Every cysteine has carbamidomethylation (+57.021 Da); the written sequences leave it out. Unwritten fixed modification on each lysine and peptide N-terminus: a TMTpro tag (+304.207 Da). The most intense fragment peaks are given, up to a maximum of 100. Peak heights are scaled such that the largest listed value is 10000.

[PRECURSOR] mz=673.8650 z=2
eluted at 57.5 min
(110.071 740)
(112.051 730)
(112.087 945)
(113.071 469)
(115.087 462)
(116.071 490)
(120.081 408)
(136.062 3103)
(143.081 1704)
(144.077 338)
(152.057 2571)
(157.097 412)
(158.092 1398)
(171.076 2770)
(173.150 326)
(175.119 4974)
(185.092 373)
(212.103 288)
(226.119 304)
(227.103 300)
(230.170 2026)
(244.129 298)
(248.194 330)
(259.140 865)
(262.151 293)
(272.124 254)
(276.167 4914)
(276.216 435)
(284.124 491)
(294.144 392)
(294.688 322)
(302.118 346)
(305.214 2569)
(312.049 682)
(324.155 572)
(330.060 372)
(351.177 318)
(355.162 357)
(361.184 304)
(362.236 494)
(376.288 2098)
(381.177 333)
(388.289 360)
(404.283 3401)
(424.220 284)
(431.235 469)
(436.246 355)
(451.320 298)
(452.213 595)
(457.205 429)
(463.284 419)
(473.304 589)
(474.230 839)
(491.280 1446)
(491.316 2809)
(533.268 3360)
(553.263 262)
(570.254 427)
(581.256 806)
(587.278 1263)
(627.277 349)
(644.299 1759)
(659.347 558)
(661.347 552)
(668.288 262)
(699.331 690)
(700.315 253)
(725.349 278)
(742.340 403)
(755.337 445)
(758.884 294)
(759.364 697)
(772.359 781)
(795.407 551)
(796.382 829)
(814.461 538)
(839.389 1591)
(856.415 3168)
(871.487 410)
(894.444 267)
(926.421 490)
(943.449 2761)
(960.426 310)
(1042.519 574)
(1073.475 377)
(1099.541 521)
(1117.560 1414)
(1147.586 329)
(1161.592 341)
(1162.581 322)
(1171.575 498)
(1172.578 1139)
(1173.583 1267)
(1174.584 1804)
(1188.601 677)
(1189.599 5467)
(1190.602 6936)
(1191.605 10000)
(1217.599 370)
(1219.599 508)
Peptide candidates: {"VSPPEGAETR": 0.99}
Intensity explained: 39% | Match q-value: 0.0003 | Protein: SURP and G-patch domain-containing protein 1 (SUGP1, Q8IWZ8) | Species: Homo sapiens | Neutral mass: 1345.715 Da | Order not shown by the fragments: P4-E5, A7-E8
What each peak is: 175.119 y1, 276.167 y2, 533.268 y5, 759.364 y7, 856.415 y8, 943.449 y9, 404.283 b1, 491.316 b2, 814.461 b5, 871.487 b6, 158.092 y1-NH3, 259.140 y2-NH3, 644.299 y6-H2O, 742.340 y7-NH3, 839.389 y8-NH3, 926.421 y9-NH3, 473.304 b2-H2O, 376.288 a1, 284.124 internal PEG, 324.155 internal PPE, 355.162 internal PEGA, 381.177 internal PPEG, 452.213 internal PPEGA, 581.256 internal PPEGAE, 112.087 immonium R-NH3, 305.214 whole tag

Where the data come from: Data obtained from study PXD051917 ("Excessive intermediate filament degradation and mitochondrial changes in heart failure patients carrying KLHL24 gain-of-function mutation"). Species sampled: Homo sapiens. Protease used: trypsin. Instrument = Orbitrap Exploris 480; fragmentation = HCD.